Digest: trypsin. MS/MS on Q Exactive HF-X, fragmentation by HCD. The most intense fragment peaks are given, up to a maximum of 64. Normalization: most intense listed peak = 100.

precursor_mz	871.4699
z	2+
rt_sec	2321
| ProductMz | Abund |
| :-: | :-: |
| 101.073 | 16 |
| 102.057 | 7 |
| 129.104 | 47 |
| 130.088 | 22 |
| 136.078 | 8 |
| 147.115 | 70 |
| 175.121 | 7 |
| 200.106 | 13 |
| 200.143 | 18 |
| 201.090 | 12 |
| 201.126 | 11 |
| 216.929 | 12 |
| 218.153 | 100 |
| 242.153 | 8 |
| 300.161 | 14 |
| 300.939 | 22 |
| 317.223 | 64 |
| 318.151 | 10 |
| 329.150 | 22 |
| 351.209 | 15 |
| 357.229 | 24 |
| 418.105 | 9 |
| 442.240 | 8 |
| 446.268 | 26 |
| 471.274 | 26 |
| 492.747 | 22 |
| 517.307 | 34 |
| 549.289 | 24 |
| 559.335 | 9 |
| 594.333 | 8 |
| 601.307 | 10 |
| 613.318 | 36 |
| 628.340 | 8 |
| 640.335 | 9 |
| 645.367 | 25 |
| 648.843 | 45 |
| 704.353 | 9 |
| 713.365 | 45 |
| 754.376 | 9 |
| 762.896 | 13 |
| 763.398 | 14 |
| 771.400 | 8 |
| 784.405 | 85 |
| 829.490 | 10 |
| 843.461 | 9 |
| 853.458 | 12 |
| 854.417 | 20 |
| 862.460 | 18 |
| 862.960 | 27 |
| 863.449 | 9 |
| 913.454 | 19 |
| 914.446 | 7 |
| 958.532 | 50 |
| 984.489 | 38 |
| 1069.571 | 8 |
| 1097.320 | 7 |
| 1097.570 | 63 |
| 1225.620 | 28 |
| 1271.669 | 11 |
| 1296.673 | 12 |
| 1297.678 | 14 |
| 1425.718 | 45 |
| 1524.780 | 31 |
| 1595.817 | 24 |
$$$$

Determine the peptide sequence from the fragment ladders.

The precursor is at m/z 871.4699, its charge is 2+, and its neutral mass is 1740.925 Da.

Reading from the C-terminal end, the y series starts at water plus a proton (19.018):
y1 147.115: +128.097 = K
y2 218.153: +71.038 = A
y3 317.223: +99.070 = V
y4 446.268: +129.045 = E
y5 517.307: +71.039 = A
y6 645.367: +128.060 = Q
y8 829.490: +184.123 = possibly A + L/I
y9 958.532: +129.042 = E
y ion 1271.669: +313.137 = an unassigned stretch
From the last y ion to the whole peptide (MH+): 470.26 = an unassigned stretch

b ions: N-terminus first, starting mass one proton (1.007):
b2 201.126: +200.119 = possibly L/I + S, or T + V
b3 357.229: +156.103 = R
b4 471.274: +114.045 = N
b ion 784.405: +313.131 = an unassigned stretch
b ion 913.454: +129.049 = E
b ion 984.489: +71.035 = A
b ion 1097.570: +113.081 = L/I
b ion 1225.620: +128.050 = Q
b ion 1296.673: +71.053 = A
b ion 1425.718: +129.045 = E
b ion 1524.780: +99.062 = V
b ion 1595.817: +71.037 = A
MH+ less water exceeds the last b ion by 128.10, corresponding to K

The steps fix [gap 200.119]RN[gap 313.131]EALQAEVAK, where a mass stands for residues that they leave open. L = Leu or Ile.

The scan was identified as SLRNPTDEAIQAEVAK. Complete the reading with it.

The gap of 200.119 is SL, calculated 200.116.
The gap of 313.131 is PTD, calculated 313.127.
Calculated mass 1740.901 Da; observed 1740.925 Da.

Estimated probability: 99%
Ions assigned: 101.07 = imm(Q), 102.06 = imm(E), 129.10 = y1-18, 130.09 = y1-17, 147.12 = y1, 200.11 = internal-QA, 200.14 = y2-18, 201.09 = internal-EA, 201.13 = b2, 218.15 = y2, 242.15 = internal-IQ, 300.16 = internal-AEV, 317.22 = y3, 329.15 = internal-QAE, 357.23 = b3, 446.27 = y4, 471.27 = b4, 492.75 = b9^2, 517.31 = y5, 549.29 = b10^2, 613.32 = b11^2, 628.34 = y6-17, 640.34 = b12-17^2, 645.37 = y6, 648.84 = b12^2, 704.35 = b13-18^2, 713.37 = b13^2, 754.38 = b14-17^2, 762.90 = b14^2, 763.40 = b14^2 isotope, 771.40 = y14^2, 784.41 = b7, 829.49 = y8, 862.46 = precursor-18^2, 862.96 = precursor-17^2, 913.45 = b8, 958.53 = y9, 984.49 = b9, 1097.57 = b10, 1225.62 = b11, 1271.67 = y12, 1296.67 = b12, 1297.68 = b12 isotope, 1425.72 = b13, 1524.78 = b14, 1595.82 = b15